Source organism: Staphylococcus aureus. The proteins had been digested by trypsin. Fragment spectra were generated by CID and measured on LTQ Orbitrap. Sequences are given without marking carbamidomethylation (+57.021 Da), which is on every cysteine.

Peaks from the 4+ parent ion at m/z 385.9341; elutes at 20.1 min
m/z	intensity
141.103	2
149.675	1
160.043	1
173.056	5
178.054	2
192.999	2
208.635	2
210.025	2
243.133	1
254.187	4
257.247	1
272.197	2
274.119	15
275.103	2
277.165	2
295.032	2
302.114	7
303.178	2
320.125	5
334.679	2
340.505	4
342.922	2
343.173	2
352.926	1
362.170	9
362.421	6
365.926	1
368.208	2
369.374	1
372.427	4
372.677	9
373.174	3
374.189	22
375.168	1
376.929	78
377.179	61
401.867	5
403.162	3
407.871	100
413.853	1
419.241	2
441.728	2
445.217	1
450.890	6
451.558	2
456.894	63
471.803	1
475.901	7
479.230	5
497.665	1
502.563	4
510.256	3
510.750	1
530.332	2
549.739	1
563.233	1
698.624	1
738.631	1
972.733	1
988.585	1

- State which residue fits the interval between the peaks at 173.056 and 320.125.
  The gap is 147.069, which matches phenylalanine (F), residue mass 147.068.

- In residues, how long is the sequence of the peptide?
  The peptide has 14 residues.

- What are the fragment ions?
  173.056 b2
208.635 y4 2+
277.165 y5 2+
302.114 b3-H2O
303.178 y3
320.125 b3
334.679 y6 2+
340.505 y9 3+
342.922 y12 4+
343.173 y12 4+ isotope
374.189 y10 3+
403.162 b4-H2O
407.871 y11 3+
441.728 y8 2+
456.894 y12 3+
475.901 y13 3+
510.256 y9 2+
563.233 b10 2+

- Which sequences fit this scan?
  DGFTTHDVDHIAGR - high